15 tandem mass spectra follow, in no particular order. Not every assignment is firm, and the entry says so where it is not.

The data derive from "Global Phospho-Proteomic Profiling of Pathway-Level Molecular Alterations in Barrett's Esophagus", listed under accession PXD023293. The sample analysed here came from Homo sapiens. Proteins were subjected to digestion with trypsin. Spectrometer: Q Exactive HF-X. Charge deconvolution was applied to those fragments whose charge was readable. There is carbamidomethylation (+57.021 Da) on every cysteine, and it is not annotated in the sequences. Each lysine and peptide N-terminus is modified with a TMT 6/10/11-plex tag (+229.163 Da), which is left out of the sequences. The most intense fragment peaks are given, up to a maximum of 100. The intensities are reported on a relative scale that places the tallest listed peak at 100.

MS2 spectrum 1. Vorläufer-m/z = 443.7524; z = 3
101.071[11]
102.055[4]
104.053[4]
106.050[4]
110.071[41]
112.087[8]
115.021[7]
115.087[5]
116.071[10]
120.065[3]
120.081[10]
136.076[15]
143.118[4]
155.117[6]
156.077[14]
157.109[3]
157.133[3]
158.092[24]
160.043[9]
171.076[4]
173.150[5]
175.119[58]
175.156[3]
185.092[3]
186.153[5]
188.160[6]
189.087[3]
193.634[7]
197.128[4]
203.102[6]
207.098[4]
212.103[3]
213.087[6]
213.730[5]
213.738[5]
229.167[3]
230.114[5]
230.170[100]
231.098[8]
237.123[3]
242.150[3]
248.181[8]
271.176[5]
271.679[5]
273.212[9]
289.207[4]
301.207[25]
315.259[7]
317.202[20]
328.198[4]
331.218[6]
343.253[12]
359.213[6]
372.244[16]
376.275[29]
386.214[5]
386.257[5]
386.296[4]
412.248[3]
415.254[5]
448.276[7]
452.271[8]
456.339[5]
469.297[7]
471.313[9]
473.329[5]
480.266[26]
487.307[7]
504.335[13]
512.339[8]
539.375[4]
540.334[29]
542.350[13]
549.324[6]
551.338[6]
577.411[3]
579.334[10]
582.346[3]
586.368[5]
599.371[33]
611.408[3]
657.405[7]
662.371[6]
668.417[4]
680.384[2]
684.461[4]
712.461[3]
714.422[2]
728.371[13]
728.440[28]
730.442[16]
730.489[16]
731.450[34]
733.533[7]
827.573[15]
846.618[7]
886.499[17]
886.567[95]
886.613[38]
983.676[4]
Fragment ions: nothing assigned
Best hit: no peptide assigned
Precursor neutral mass: 1328.235 Da

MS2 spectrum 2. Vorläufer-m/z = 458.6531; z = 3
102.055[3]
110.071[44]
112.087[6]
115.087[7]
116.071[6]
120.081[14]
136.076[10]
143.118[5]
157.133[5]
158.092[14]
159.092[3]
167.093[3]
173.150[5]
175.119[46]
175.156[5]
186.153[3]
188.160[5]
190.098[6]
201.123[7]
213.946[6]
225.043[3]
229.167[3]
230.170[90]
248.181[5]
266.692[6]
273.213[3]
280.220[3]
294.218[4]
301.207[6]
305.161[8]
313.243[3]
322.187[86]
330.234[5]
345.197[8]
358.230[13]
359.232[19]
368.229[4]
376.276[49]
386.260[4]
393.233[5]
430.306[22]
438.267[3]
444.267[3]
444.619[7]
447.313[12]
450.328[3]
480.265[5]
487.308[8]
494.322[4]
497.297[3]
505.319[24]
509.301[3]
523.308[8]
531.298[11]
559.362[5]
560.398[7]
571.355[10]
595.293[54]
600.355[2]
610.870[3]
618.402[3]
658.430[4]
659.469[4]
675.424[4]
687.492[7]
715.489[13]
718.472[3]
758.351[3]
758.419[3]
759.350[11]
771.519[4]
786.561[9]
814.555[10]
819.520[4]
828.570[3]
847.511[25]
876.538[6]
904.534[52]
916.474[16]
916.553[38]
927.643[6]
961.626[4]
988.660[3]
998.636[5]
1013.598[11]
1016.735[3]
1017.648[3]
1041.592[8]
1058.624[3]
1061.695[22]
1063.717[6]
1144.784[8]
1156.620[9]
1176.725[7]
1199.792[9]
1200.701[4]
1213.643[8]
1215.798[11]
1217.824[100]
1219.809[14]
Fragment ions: 230.17 is whole tag, 330.23 is y4^2+, 358.23 is b2, 376.28 is y1, 659.47 is y4, 687.49 is a3, 715.49 is b3, 828.57 is b4, 1016.74 is y5
Best hit: GAKLLGK, probability 25%
Precursor neutral mass: 1372.937 Da

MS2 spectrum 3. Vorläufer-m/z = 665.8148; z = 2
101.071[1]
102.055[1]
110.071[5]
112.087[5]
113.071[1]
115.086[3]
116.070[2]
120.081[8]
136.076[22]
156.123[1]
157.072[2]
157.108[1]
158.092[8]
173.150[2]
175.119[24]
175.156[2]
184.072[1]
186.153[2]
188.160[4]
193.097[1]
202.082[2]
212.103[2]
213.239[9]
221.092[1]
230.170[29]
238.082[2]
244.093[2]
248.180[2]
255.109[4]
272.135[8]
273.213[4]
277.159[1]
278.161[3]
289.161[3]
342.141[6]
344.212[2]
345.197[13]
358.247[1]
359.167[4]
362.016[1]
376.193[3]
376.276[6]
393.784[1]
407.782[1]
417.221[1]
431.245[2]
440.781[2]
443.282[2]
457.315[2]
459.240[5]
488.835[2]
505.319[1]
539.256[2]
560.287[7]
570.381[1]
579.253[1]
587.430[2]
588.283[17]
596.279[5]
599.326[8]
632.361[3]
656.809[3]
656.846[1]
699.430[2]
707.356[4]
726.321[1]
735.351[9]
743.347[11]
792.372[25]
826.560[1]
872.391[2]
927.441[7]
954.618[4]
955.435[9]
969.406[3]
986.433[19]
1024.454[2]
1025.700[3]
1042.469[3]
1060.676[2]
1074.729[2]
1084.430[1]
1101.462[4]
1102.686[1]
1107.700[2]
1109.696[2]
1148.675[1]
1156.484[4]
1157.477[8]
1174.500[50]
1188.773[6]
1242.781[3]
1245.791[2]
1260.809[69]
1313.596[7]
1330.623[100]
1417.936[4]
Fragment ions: nothing assigned
Best hit: unidentified
Precursor neutral mass: 1329.615 Da

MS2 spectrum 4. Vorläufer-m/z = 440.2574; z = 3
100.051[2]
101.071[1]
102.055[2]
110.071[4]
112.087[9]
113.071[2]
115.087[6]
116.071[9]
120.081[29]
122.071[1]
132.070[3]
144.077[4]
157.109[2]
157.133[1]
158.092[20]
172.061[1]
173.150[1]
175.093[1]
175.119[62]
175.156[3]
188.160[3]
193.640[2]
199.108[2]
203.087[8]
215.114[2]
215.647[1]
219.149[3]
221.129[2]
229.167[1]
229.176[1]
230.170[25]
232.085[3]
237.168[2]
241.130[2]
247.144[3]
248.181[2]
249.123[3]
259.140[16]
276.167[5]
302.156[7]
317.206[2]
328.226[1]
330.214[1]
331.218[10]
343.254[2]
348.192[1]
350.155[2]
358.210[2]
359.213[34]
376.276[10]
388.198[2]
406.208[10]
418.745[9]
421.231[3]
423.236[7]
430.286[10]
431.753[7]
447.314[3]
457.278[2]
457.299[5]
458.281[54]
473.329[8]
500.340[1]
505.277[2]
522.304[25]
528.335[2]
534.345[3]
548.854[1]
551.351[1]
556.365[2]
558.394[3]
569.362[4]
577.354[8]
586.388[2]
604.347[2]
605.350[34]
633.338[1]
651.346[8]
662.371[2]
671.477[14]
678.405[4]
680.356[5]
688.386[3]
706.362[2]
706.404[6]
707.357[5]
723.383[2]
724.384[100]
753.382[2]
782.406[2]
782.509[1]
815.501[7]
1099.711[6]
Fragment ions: nothing assigned
Best hit: no peptide assigned
Precursor neutral mass: 1317.750 Da

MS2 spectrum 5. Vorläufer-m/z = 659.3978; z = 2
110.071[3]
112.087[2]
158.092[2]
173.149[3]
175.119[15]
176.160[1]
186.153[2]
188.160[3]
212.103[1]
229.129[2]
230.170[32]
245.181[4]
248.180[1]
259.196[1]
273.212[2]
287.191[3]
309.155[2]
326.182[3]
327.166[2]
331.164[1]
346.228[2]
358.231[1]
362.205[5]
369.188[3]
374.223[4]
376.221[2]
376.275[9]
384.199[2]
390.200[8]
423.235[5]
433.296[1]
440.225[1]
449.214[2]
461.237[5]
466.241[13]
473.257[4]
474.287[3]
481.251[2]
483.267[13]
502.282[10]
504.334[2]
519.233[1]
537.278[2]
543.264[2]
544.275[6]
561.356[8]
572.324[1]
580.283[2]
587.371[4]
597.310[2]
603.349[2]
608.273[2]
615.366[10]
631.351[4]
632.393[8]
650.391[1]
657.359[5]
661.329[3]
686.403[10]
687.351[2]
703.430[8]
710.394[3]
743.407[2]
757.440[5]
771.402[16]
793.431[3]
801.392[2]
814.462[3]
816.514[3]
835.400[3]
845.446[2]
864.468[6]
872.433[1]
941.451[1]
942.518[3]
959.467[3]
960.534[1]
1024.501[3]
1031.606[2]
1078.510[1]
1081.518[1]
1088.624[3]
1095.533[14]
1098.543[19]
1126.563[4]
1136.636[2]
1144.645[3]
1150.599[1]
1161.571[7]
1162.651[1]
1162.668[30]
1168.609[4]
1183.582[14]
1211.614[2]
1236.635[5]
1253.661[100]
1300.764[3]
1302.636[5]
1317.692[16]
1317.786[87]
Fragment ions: 230.17 is whole tag, 259.20 is a1, 287.19 is b1, 346.23 is a2, 374.22 is b2, 376.28 is y1, 474.29 is a3, 502.28 is b3, 504.33 is y2, 561.36 is y3, 587.37 is a4, 615.37 is b4, 632.39 is y4, 650.39 is precursor-18^2+, 686.40 is b5, 703.43 is y5, 757.44 is b6, 814.46 is b7, 816.51 is y6, 942.52 is b8, 1031.61 is y8, 1317.79 is precursor
Best hit: GSQLAAGQK, probability 90%
Modifications: only the fixed ones; Molecular formula: C51[13C]8H102N14[15N]2O17; Calculated mass: 1316.7818 Da; Protein match: Antigen peptide transporter 2 (TAP2, Q03519); Precursor neutral mass: 1316.781 Da; Residues whose order the peaks leave open: none

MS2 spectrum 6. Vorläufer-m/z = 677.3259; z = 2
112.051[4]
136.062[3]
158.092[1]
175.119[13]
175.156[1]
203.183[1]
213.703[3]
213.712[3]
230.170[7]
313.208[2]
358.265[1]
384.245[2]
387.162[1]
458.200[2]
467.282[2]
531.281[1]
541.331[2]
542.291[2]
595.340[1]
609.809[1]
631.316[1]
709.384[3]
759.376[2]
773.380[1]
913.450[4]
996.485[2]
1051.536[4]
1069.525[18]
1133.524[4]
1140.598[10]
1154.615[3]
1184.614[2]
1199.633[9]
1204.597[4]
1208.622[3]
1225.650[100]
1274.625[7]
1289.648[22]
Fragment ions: 158.09 is y1-17, 175.12 is y1, 230.17 is whole tag, 384.25 is b2-64, 387.16 is y3-17, 531.28 is b3-64, 631.32 is y5, 759.38 is y6, 773.38 is b5-64, 913.45 is y8-64
Best hit: M[Oxidation]AM[Oxidation]QNLNDR, probability 90%
Modifications: oxidation on M1 and oxidation on M3; Molecular formula: C50[13C]4H93N16[15N]O19S2; Calculated mass: 1352.6380 Da; Protein match: Keratin, type I cytoskeletal 20 (KRT20, P35900); Precursor neutral mass: 1352.637 Da; Residues whose order the peaks leave open: M1-M3, N5-D8

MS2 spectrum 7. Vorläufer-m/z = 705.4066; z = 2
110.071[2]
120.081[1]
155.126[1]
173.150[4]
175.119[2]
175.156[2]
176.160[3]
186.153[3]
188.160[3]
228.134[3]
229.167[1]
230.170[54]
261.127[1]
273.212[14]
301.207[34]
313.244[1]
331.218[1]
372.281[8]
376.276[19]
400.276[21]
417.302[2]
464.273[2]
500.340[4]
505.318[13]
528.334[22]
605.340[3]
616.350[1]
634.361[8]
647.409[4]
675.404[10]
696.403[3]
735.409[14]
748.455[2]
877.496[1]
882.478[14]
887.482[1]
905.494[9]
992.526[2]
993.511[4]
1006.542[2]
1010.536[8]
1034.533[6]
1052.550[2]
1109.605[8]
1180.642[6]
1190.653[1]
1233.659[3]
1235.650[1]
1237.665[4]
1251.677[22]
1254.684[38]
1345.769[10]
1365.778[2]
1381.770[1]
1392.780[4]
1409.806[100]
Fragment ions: 120.08 is immonium F, 228.13 is internal VQ, 230.17 is whole tag, 273.21 is a1, 301.21 is b1, 372.28 is a2, 376.28 is y1, 400.28 is b2, 500.34 is a3, 505.32 is y2, 528.33 is b3, 616.35 is y3-18, 634.36 is y3, 647.41 is a4, 675.40 is b4, 696.40 is precursor-18^2+, 735.41 is y4, 877.50 is a6, 882.48 is y5, 887.48 is b6-18, 905.49 is b6, 992.53 is y6-18, 993.51 is y6-17, 1006.54 is a7, 1010.54 is y6, 1034.53 is b7, 1109.61 is y7, 1409.81 is precursor
Best hit: AVQFTEEK, probability 99%
Modifications: only the fixed ones; Molecular formula: C58[13C]8H106N12[15N]2O19; Calculated mass: 1408.7968 Da; Precursor neutral mass: 1408.799 Da; Residues whose order the peaks leave open: none

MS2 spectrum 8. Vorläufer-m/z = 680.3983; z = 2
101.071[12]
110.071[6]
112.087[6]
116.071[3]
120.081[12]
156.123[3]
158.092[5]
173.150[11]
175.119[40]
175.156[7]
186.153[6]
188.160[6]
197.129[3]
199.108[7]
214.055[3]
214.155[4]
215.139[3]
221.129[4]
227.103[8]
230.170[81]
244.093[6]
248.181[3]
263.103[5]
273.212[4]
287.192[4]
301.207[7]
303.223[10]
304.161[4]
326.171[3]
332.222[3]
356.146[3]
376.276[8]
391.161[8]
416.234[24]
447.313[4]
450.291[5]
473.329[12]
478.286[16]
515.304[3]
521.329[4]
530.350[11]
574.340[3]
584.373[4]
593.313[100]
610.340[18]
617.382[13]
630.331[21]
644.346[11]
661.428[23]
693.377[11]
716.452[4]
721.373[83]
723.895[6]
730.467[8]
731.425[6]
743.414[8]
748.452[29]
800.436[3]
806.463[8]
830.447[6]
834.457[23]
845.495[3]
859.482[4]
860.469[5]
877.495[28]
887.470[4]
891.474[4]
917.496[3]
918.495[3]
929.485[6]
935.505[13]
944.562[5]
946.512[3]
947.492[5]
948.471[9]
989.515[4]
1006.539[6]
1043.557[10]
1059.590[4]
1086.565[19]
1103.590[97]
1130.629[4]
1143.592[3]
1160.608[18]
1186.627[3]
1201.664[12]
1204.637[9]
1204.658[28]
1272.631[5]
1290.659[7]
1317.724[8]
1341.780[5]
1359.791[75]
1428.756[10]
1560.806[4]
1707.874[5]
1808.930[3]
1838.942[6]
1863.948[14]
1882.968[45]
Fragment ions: 230.17 is whole tag, 273.21 is a1, 301.21 is b1, 376.28 is y1, 416.23 is b2, 473.33 is y2, 515.30 is b3, 530.35 is y3, 617.38 is y4, 630.33 is b4, 730.47 is y5, 743.41 is b5, 830.45 is b6, 845.50 is y6, 887.47 is b7, 944.56 is y7, 1059.59 is y8, 1359.79 is precursor
Best hit: ADVDISGPK, probability 90%
Modifications: only the fixed ones; Molecular formula: C54[13C]8H104N12[15N]2O19; Calculated mass: 1358.7811 Da; Protein match: Neuroblast differentiation-associated protein AHNAK (AHNAK, Q09666); Precursor neutral mass: 1358.782 Da; Residues whose order the peaks leave open: none

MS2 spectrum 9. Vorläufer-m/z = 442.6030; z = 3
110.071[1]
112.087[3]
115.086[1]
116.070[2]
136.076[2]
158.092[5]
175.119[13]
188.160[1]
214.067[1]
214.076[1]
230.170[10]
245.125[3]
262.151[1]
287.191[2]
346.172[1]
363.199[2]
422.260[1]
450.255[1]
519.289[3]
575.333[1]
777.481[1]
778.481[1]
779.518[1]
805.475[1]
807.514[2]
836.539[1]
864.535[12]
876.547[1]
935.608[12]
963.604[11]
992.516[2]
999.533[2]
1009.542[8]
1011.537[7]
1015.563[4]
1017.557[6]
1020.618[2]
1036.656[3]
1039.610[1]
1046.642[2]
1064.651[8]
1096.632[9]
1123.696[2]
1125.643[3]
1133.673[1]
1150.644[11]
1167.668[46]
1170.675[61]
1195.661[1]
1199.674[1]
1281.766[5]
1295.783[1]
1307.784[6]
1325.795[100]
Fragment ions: 112.09 is immonium R-17, 136.08 is immonium Y, 158.09 is y1-17, 175.12 is y1, 230.17 is whole tag, 245.13 is y2-17, 262.15 is y2, 287.19 is b1, 346.17 is y3-17, 363.20 is y3, 422.26 is a2, 450.26 is b2, 519.29 is y5, 779.52 is a3, 807.51 is b3, 836.54 is a4, 864.54 is b4, 876.55 is y6, 935.61 is a5, 963.60 is b5, 1036.66 is a6, 1039.61 is y7, 1046.64 is b6-18, 1064.65 is b6, 1133.67 is b7-18, 1325.80 is precursor
Best hit: GYKGVTSR, probability 99%
Modifications: only the fixed ones; Molecular formula: C53[13C]8H102N14[15N]2O16; Calculated mass: 1324.7869 Da; Protein match: Large ribosomal subunit protein uL3 (RPL3, P39023); Precursor neutral mass: 1324.787 Da; Residues whose order the peaks leave open: none

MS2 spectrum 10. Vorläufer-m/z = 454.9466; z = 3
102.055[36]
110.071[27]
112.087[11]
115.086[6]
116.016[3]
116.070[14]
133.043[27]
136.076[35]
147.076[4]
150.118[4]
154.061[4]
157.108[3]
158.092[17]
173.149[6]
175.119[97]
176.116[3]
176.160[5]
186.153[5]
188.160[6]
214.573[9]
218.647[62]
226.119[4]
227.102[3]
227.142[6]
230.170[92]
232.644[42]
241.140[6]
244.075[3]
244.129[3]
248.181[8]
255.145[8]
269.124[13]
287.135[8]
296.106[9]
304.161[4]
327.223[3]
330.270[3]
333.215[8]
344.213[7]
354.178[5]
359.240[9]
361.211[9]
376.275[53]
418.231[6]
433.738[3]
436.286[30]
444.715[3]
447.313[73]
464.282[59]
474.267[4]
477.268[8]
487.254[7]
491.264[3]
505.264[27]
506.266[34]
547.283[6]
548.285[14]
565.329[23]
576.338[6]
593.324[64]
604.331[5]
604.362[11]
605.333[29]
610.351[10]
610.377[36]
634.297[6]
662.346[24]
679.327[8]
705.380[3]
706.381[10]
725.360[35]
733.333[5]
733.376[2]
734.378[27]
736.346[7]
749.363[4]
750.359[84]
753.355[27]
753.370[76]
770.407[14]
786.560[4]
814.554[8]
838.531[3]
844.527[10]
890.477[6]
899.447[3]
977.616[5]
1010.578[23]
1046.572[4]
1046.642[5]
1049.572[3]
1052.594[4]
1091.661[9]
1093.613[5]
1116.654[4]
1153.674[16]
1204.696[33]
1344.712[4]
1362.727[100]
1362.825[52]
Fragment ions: 112.09 is immonium R-17, 136.08 is immonium Y, 157.11 is y1-18, 158.09 is y1-17, 175.12 is y1, 230.17 is whole tag, 255.15 is y2-17, 786.56 is a3, 814.55 is b3, 977.62 is b4, 1091.66 is b5, 1362.83 is precursor
Best hit: QKVYNPR, probability 50%
Precursor neutral mass: 1361.818 Da

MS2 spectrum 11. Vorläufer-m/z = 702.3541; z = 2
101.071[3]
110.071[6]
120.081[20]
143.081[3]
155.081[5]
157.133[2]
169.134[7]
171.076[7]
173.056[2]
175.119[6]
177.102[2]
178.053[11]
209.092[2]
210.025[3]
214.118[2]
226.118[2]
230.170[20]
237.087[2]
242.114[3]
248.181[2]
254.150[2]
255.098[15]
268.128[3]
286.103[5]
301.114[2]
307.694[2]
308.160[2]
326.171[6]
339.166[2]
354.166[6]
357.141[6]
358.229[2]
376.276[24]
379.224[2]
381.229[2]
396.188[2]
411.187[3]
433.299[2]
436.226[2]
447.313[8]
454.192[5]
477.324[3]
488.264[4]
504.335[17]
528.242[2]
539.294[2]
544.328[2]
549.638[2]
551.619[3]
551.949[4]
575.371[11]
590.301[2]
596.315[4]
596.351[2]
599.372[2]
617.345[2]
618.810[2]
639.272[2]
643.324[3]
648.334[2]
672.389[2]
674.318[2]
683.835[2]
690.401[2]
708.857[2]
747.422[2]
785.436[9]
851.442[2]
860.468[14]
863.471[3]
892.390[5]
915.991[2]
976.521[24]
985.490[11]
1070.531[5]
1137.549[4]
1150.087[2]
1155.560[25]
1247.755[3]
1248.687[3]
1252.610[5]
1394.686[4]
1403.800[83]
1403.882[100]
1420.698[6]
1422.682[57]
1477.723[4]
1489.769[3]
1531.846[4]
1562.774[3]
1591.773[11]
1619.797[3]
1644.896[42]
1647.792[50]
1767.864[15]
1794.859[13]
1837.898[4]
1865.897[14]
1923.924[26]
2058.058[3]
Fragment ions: nothing assigned
Best hit: unknown
Precursor neutral mass: 1402.694 Da

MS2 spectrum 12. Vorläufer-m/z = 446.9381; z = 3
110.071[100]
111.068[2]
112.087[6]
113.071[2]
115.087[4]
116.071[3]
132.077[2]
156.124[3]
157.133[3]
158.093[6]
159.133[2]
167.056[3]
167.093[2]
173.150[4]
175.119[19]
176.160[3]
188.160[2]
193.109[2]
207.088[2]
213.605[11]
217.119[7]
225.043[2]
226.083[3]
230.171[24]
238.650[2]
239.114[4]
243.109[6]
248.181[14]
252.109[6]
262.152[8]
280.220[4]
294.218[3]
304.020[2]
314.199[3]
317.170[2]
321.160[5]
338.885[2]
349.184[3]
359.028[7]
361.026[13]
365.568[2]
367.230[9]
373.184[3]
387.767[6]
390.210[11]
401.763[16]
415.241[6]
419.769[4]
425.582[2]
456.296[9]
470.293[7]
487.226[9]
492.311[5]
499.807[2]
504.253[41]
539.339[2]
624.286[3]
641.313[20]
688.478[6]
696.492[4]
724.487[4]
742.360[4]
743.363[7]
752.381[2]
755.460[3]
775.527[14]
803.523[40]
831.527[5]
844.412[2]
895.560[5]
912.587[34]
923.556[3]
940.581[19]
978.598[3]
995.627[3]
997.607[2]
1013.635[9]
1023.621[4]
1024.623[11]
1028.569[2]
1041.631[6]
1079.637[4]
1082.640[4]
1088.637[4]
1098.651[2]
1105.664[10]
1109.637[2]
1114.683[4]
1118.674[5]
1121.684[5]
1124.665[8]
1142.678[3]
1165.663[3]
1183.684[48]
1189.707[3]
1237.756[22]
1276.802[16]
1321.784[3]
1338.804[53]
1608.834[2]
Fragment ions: nothing assigned
Best hit: none found
Precursor neutral mass: 1337.792 Da

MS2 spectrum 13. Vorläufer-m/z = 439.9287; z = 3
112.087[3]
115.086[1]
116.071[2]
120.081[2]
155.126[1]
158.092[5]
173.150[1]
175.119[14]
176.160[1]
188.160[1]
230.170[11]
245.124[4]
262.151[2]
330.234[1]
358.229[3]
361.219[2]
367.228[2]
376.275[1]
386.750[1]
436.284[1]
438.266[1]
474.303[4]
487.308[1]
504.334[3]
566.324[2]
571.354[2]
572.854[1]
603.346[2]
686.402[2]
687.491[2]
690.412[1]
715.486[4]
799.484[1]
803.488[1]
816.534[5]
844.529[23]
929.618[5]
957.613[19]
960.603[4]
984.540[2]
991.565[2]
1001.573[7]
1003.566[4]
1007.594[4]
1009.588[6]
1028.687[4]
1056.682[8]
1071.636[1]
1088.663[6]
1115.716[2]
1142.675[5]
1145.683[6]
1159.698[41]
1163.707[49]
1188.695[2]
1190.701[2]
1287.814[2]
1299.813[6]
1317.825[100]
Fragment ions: 120.08 is immonium F, 230.17 is whole tag, 367.23 is b1, 376.28 is y1, 438.27 is b2, 487.31 is y3-17, 504.33 is y3, 566.32 is b3
Best hit: HAQTFGAK, probability 45%
Precursor neutral mass: 1316.764 Da

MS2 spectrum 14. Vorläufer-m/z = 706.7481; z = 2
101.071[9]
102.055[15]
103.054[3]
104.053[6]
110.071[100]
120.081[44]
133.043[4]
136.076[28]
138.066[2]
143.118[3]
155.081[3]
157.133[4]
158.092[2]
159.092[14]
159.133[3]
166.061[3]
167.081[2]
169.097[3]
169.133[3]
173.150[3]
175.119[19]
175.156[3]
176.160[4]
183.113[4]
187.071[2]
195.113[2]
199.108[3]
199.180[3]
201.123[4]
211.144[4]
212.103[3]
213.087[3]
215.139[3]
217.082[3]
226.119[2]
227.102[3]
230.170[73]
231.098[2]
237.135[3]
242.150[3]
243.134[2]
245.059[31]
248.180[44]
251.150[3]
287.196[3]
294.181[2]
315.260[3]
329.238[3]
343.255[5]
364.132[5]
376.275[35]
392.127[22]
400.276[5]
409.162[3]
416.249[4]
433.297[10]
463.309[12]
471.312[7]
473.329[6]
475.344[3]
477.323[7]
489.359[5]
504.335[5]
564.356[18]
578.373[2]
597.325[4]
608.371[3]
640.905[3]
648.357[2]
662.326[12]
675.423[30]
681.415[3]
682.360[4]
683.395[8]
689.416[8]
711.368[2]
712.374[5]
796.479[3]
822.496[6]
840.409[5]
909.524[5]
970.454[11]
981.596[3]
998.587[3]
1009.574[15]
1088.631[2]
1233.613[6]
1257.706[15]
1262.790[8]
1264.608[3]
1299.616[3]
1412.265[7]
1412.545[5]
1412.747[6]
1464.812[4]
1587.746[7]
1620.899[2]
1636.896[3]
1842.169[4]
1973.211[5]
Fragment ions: nothing assigned
Best hit: unassigned
Precursor neutral mass: 1411.482 Da

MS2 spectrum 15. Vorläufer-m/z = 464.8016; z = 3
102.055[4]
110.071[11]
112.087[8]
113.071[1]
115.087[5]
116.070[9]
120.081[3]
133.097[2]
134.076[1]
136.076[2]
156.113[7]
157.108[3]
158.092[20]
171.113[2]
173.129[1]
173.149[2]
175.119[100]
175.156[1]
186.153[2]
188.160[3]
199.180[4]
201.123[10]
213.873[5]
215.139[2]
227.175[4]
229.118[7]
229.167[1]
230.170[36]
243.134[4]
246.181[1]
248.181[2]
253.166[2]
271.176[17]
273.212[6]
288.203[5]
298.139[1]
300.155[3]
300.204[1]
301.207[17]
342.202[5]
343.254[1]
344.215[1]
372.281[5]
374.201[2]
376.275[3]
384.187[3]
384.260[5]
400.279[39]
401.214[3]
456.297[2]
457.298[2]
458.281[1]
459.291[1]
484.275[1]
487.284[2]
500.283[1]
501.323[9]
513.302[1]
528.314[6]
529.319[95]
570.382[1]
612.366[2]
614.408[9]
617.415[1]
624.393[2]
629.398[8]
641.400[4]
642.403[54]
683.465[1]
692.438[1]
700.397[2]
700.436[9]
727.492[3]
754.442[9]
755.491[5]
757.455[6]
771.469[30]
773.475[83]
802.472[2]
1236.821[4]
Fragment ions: nothing assigned
Best hit: unassigned
Precursor neutral mass: 1391.383 Da